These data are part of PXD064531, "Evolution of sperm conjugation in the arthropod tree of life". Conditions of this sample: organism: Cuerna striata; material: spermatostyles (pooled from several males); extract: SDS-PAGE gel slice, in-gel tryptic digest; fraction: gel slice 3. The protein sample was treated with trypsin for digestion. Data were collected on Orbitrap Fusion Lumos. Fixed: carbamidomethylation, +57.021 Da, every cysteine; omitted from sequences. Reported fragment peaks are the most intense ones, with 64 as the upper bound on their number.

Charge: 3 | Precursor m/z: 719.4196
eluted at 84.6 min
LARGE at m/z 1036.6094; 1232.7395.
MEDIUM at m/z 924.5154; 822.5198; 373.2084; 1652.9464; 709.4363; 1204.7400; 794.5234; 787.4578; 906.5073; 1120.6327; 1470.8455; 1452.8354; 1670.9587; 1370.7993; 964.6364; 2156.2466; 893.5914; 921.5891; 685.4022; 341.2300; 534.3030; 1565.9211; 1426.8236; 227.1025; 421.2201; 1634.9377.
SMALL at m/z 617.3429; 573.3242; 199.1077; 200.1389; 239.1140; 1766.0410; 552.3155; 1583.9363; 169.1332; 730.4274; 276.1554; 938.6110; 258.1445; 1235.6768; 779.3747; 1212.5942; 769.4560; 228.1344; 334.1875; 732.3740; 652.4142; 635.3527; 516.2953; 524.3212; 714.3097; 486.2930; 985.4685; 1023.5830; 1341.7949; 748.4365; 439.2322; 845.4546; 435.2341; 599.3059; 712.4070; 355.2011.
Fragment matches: y2 +EK = 276.1554 | y3 +P = 373.2084 | y4 +L = 486.2930 | y5 +S = 573.3242 | y7 +TL = 787.4578 | y8 +H = 924.5154 | y9 +V = 1023.5830 | y10 +P = 1120.6327 | b3 +ALR = 341.2300 | b6 +PTL = 652.4142 | b7 +G = 709.4363 | b8 +L = 822.5198 | b9 +V = 921.5891 | b10 +D = 1036.6094 | b12 +PV = 1232.7395 | b13++ +H = 685.4022 | b14 +T = 1470.8455 | b15 +L = 1583.9363 | b16 +S = 1670.9587 | y2-H2O = 258.1445 | y3-H2O = 355.2011 | y8-H2O = 906.5073 | b14-H2O = 1452.8354 | b15-H2O = 1565.9211 | b16-H2O = 1652.9464 | b17-H2O = 1766.0410 | a8 = 794.5234 | a9 = 893.5914 | a12 = 1204.7400 | precursor = 2156.2466 | int PT = 199.1077 | int PE = 227.1025 | int HT = 239.1140 | int PVH = 334.1875 | int PVHT = 435.2341 | int HTLS = 439.2322 | int PVHTLS = 635.3527
Proposed peptide: ALRPTLGLVDPVHTLSLPEK
Certainty: confident, 99%
Not ruled out: -
Elemental formula: C98H166N26O28
Calculated monoisotopic mass: 2155.2365 Da
Precursor error: +0.2 ppm
Intensity explained: 83%
Backbone bonds with an ion: 14 of 19
Order not fixed by the main ion series: A1-R3, P4-L6, E19-K20